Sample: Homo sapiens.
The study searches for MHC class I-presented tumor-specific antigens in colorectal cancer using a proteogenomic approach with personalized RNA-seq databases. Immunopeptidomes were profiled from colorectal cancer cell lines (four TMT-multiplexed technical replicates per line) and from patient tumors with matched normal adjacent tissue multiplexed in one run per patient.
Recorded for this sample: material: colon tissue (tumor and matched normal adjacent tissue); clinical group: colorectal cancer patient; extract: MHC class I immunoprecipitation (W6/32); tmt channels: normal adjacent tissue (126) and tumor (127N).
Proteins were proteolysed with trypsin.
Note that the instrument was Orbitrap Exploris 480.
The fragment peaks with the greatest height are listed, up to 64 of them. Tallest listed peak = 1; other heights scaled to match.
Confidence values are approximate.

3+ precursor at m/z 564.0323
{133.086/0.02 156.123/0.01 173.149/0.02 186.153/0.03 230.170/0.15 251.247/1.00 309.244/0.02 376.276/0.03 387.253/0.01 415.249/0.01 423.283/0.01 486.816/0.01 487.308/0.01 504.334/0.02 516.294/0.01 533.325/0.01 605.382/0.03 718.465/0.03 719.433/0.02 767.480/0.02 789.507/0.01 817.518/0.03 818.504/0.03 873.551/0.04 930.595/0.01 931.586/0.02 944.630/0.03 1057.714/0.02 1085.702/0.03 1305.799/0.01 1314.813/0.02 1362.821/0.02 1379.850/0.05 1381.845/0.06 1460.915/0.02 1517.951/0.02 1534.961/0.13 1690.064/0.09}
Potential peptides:
- (tmt)-GQTK(tmt)VLTQK(tmt), 90%
Modified residues: a TMT 6/10/11-plex tag on the N-terminus, a TMT 6/10/11-plex tag on K4 and a TMT 6/10/11-plex tag on K9
Calculated monoisotopic mass: 1689.0757 Da
Precursor error: -0.4 ppm
Cleavages seen: 7 of 8
From protein: Thioredoxin-interacting protein (TXNIP, Q9H3M7)
Organism: Homo sapiens
Measured neutral mass: 1689.075 Da
Specificity: one end was not made by the enzyme
Residues whose order the peaks leave open: G1-Q2
Assigned peaks: 230.170 [tag ion] | 376.276 [y1] | 387.253 [a2] | 415.249 [b2] | 486.816 [b5(2+)] | 487.308 [y2-NH3] | 504.334 [y2] | 516.294 [b3] | 605.382 [y3] | 718.465 [y4] | 873.551 [b4] | 1057.714 [a6] | 1085.702 [b6] | 1314.813 [b8]